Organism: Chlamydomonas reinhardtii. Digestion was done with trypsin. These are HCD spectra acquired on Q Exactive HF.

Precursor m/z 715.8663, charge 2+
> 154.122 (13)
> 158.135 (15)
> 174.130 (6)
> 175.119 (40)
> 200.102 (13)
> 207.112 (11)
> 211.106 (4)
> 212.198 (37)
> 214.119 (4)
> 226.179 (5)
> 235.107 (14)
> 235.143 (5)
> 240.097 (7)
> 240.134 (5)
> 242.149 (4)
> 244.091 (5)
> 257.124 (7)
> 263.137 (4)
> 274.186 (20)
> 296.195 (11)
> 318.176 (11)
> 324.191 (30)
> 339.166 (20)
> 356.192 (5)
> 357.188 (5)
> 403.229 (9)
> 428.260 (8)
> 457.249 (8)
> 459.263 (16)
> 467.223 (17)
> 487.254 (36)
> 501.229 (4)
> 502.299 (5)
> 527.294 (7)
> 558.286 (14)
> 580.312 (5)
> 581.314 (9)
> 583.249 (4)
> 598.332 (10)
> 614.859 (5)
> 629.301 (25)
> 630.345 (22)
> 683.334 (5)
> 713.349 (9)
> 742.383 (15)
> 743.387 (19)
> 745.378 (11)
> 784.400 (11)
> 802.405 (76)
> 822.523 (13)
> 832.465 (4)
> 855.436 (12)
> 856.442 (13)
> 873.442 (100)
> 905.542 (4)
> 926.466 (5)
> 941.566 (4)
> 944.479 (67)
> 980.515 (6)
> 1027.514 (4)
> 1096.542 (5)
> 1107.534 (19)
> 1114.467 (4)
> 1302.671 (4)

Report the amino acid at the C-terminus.
R, that is, arginine.

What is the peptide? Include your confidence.
[-17.0265]-QLVYAAGDQVEVR [99%]

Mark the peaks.
mz,ion
175.119,y1
274.186,y2
403.229,y3
502.299,y4
745.378,y6
802.405,y7
873.442,y8
944.479,y9
1107.534,y10
324.191,b3
487.254,b4
558.286,b5
784.400,y7-H2O
855.436,y8-H2O
926.466,y9-H2O
1302.671,y12-NH3
207.112,b2-H2O
296.195,a3
459.263,a4
200.102,internal AAG
235.107,internal YA
235.143,internal VY-CO
244.091,internal DQ
263.137,internal VY
856.442,y8-H2O M+1

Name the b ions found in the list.
b3, b4 and b5.

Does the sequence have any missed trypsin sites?
No site was missed.

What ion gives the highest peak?
m/z 873.442 is labelled y8, which refers to the last 8 residues (AGDQVEVR), charge 1+.

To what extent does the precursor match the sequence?
Against the calculated m/z of 715.8673, the error is -1.5 ppm.